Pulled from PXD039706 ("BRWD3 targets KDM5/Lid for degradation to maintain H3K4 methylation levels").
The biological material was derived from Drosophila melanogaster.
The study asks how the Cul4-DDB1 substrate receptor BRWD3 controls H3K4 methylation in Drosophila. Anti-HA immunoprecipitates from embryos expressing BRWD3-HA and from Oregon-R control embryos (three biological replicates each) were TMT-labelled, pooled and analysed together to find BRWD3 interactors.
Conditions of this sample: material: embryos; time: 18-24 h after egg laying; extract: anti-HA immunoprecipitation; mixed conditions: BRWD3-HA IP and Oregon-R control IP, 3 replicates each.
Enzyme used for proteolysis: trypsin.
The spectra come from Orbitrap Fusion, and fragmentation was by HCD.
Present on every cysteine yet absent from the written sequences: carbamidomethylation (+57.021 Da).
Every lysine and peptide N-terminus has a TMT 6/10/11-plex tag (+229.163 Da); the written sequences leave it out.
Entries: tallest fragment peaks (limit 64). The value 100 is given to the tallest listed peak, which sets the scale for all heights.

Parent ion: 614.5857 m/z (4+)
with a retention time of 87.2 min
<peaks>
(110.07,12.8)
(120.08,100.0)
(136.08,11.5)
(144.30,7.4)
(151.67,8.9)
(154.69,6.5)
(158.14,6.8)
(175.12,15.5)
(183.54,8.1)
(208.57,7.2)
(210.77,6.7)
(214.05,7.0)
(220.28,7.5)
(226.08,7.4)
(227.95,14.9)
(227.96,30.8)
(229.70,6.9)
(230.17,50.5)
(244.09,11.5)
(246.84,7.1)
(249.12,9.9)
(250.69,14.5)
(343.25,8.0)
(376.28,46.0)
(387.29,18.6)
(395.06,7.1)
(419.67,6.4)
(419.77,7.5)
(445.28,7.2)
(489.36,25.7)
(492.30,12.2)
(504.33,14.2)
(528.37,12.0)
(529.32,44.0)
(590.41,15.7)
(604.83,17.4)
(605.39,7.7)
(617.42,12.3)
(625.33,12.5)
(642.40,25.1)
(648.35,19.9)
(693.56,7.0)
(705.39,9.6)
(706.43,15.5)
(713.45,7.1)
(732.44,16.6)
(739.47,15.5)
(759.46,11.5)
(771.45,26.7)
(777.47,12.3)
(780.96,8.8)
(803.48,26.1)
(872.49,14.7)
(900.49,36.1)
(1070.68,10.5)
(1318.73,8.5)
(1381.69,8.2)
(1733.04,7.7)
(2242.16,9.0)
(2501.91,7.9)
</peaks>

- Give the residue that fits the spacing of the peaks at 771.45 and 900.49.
  Observed difference: 129.04. Matching residue: glutamate (E). Residue mass: 129.04.

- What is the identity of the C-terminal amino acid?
  K, lysine.

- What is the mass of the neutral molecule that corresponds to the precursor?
  With 1.00728 as the proton mass, (m/z − 1.00728) × 4 = 2454.314 Da.

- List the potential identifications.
  LADLEEFISGPNHADIQK (99%)

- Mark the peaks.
  - immonium F, 120.08
- whole tag, 230.17
- y(1), 376.28
- b(3), 529.32
- b(6), 900.49
- b(5), 771.45
- y(5), 803.48
- b(4), 642.40
- y(10) 2+, 648.35
- y(9) 2+, 604.83
- y(4), 732.44
- a(6), 872.49
- y(2), 504.33
- immonium H, 110.07
- y(3), 617.42
- b(1), 343.25

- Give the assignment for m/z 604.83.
  m/z 604.83: y(9) 2+, the last 9 residues (GPNHADIQK), charge 2+.

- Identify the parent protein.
  Clathrin heavy chain (Chc, P29742), residues 1184 to 1201.

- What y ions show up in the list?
  y1, y2, y3, y4, y5, y9 and y10.

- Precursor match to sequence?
  Referenced to the computed m/z of 614.5863, the error is -1.0 ppm.